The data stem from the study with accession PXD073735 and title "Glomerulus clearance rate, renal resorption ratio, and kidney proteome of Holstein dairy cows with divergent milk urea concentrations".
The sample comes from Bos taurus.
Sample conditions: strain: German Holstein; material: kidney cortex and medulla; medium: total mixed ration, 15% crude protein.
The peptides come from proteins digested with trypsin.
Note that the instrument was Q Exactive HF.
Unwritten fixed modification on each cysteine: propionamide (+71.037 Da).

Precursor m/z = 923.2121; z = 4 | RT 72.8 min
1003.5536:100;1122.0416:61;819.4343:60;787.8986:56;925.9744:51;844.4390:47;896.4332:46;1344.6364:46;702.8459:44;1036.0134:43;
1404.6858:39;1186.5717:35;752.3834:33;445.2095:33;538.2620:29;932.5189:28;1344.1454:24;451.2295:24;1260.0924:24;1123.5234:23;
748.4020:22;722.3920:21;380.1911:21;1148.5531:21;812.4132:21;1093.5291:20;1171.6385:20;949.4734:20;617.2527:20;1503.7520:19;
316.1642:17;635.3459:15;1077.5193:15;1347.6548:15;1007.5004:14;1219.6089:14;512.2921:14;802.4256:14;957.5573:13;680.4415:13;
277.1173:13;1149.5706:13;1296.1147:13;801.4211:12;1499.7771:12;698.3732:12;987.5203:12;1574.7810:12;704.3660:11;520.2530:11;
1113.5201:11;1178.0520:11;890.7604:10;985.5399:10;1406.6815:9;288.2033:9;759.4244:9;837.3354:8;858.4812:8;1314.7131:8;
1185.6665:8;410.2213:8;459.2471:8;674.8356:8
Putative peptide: LAPGPQASPLAPAFEGDGYYLAVGGAAAQHNWSHIR, probability 99%
Modifications: none | Molecular formula: C168H245N47O48 | Mass error: +0.5 ppm | Intensity explained: 84% | Bond coverage: 25 of 35 | Taxon: Bos taurus | Observed mass: 3688.819 Da
Peak assignments: b11 1003.55 | y21 2+ 1122.04 | b9 819.43 | y15 2+ 787.90 | y17 2+ 925.97 | y16 2+ 844.44 | y25 3+ 896.43 | y25 2+ 13C 1344.64 | y13 2+ 702.85 | y19 2+ 1036.01 | y13 1404.69 | y22 2+ 1186.57 | y14 2+ 752.38 | int(PAFE) 445.21 | int(PGPQAS) 538.26 | b10 932.52 | y25 2+ 1344.15 | int(PGPQA) 451.23 | y23 2+ 1260.09 | b8 722.39 | int(PGPQ) 380.19 | y9 1148.55 | y6 812.41 | y20 2+ 1093.53 | b13 1171.64 | y7 949.47 | int(PAFEGD) 617.25 | y14 1503.75 | int(PAF) 316.16 | b7 635.35 | y8 1077.52 | y12 1347.65 | y18 2+ 1007.50 | y10 1219.61 | y4 512.29 | int(FE) 277.12 | b9-H2O 801.42 | y5 698.37 | y15 1574.78 | b8-H2O 704.37 | y21-NH3 2+ 1113.52 | y22-NH3 2+ 1178.05 | b11-H2O 985.54 | y2 288.20
Probably mixed in: M[+15.9949]SINAEEVVVGDLVEVK/2 at m/z 923.98, with y7 759.42 | y9 957.56 | y11 1185.67 | y12 1314.71